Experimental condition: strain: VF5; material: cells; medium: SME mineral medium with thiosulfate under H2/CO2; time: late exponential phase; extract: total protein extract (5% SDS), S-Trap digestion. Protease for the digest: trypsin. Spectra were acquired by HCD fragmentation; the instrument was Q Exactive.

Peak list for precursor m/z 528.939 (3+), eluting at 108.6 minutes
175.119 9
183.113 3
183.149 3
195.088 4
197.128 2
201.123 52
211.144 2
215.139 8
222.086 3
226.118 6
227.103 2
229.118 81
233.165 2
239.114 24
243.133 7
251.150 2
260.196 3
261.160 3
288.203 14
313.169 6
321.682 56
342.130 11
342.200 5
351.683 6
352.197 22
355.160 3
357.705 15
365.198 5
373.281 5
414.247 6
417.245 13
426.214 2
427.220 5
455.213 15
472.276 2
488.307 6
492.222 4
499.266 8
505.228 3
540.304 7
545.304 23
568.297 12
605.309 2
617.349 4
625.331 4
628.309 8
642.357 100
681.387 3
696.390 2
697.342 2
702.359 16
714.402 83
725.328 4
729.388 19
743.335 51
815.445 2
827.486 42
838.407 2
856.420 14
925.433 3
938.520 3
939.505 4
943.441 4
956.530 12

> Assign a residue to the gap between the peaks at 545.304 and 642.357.
The observed gap, 97.053, agrees with the residue mass of proline (P), 97.053.

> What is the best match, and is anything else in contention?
{"THLFEDLSPQELR": "confident"}

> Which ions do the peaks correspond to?
y1 = 175.119, int(LS-H2O) = 183.113, int(LS) = 201.123, int(EL-CO) = 215.139, int(PQ) = 226.118, int(LF-CO) = 233.165, b2 = 239.114, int(EL) = 243.133, int(HL) = 251.150, int(LF) = 261.160, y2 = 288.203, y5-NH3²⁺ = 313.169, y5²⁺ = 321.682, b3 = 352.197, int(PQE) = 355.160, y6²⁺ = 365.198, y3 = 417.245, b4 = 499.266, int(LFED) = 505.228, y4 = 545.304, y5-NH3 = 625.331, b5 = 628.309, y5 = 642.357, b6-H2O = 725.328, y6 = 729.388, b6 = 743.335, b7-H2O = 838.407, b7 = 856.420, b8-H2O = 925.433
Likely co-fragmented peptide: VELPEDILK/2 at m/z 528.30, with b2 = 229.118, y2 = 260.196, b3 = 342.200, y3 = 373.281, y4 = 488.307, b5 = 568.297, y5 = 617.349, y6 = 714.402, y7 = 827.486, y8 = 956.530